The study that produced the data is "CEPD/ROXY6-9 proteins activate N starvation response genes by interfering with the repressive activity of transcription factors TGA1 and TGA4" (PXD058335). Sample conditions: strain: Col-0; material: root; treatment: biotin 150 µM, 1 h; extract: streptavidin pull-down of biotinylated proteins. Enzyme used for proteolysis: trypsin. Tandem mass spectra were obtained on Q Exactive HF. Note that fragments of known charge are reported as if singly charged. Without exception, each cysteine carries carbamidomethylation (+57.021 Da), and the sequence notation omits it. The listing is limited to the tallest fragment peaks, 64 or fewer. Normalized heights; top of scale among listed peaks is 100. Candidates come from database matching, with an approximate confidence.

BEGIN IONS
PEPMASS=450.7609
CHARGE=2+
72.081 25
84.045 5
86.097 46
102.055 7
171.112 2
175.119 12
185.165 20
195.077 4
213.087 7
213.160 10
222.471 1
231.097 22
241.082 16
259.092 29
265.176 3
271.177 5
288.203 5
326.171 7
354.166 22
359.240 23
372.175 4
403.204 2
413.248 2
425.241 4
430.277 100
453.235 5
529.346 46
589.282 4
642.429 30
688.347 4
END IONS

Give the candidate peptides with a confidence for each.
1) EELVAAIR (confidence 99%)

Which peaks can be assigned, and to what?
430.277 y4
86.097 imm(L/I)
529.346 y5
642.429 y6
259.092 b2
72.081 imm(V)
359.240 y3
354.166 b3-H2O
231.097 a2
185.165 internal-LV-CO
241.082 b2-H2O
175.119 y1
213.160 internal-LV
102.055 a1
288.203 y2
84.045 imm(E-H2O)
271.177 y2-NH3
453.235 b4-H2O
372.175 b3
265.176 y5++
413.248 y4-NH3
171.112 internal-VA

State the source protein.
Acetyl-CoA carboxylase 1 (ACC1, Q38970), residues 2243 to 2250; number of other genes with the same peptide: 3.

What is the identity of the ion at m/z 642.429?
m/z 642.429 is y6: the last 6 residues (LVAAIR), charge 1+.

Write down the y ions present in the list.
y1, y2, y3, y4, y5 and y6.

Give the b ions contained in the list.
b2 and b3.